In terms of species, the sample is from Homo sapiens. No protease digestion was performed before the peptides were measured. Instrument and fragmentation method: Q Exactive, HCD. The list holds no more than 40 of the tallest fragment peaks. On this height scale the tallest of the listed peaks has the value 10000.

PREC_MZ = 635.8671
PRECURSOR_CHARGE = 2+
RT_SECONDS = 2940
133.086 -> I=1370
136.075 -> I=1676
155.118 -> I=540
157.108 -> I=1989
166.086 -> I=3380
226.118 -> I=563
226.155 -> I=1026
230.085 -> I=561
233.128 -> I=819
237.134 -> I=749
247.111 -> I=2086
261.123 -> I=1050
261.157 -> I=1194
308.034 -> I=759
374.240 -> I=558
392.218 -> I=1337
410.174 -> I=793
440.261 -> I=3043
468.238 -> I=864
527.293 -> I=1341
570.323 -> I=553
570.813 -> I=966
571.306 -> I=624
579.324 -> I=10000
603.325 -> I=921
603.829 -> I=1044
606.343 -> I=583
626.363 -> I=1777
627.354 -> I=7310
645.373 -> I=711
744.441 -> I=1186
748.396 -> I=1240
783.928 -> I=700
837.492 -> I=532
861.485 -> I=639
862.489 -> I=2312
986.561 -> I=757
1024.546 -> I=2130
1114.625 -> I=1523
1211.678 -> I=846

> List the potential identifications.
RQLEVPRPYI
How sure: firm, 99%
Other candidates: none

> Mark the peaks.
627.354 precursor-NH3++; 440.261 b7++; 862.489 b7-NH3; 626.363 b5; 136.075 imm(Y); 1114.625 y9; 527.293 b4; 392.218 y3; 744.441 y6; 986.561 y8; 645.373 y5; 570.323 b9++

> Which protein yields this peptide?
Receptor-type tyrosine-protein phosphatase S (PTPRS, Q13332), residues 1200 to 1209.

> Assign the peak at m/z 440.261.
m/z 440.261 is assigned as b7++, that is, the first 7 residues (RQLEVPR), charge 2+.

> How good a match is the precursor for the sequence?
Calculated m/z: 635.8670; error: +0.2 ppm.